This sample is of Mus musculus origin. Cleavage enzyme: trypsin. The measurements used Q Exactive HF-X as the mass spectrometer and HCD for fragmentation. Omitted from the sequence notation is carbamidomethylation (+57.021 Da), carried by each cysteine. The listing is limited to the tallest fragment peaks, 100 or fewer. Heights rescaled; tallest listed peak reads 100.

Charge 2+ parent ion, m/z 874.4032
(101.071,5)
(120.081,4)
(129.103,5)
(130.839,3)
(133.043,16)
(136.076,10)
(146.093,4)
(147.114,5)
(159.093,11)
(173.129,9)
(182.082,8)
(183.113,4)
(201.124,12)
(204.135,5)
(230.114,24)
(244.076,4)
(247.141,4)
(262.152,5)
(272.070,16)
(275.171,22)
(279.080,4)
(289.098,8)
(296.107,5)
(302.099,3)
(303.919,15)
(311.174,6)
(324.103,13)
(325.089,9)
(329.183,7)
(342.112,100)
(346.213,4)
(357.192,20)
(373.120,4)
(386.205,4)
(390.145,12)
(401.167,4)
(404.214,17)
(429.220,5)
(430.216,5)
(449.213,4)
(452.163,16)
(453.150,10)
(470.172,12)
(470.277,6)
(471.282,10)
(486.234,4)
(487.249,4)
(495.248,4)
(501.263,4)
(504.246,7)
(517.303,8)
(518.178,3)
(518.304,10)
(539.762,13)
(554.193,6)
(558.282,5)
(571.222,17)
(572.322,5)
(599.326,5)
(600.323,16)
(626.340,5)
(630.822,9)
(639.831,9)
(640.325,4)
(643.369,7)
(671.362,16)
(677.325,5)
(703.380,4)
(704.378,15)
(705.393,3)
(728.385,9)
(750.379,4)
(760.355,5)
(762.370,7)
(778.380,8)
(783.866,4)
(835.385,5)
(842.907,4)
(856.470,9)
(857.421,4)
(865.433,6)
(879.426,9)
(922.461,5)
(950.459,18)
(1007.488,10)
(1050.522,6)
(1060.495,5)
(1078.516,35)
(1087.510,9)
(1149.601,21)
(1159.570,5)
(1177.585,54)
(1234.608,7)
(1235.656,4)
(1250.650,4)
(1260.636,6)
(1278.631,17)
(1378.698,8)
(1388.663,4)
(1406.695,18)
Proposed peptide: EYRDLTTAGAVTQCY (very strong)
Elemental formula: C74H114N20O27S | Calculated mass: 1746.7883 Da | Mass error: +2.0 ppm | Intensity explained: 58% | Bonds covered: 11 of 14 | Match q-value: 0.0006 | Protein's organism: Mus musculus | Residues the ladder does not order: E1-R3, D4-L5
Peak labels: 101.071 = immonium Q, 133.043 = immonium C(cam), 136.076 = immonium Y, 173.129 = internal VT-CO, 182.082 = y1, 183.113 = internal VT-H2O, 201.124 = internal VT, 230.114 = internal TQ, 289.098 = internal QC, 311.174 = internal VTQ-H2O, 324.103 = y2-H2O, 329.183 = internal VTQ, 342.112 = y2, 390.145 = internal TQC, 449.213 = b3, 452.163 = y3-H2O, 453.150 = y3-NH3, 470.172 = y3, 495.248 = b9-H2O^2+, 504.246 = b9^2+, 539.762 = b10^2+, 554.193 = y4-NH3, 571.222 = y4, 630.822 = b12-H2O^2+, 639.831 = b12^2+, 677.325 = b5, 750.379 = a6, 760.355 = b6-H2O, 778.380 = b6, 783.866 = b14^2+, 879.426 = b7, 922.461 = a8, 950.459 = b8, 1007.488 = b9, 1050.522 = a10, 1060.495 = b10-H2O, 1078.516 = b10, 1159.570 = b11-H2O, 1177.585 = b11, 1260.636 = b12-H2O, 1278.631 = b12, 1378.698 = a13, 1388.663 = b13-H2O, 1406.695 = b13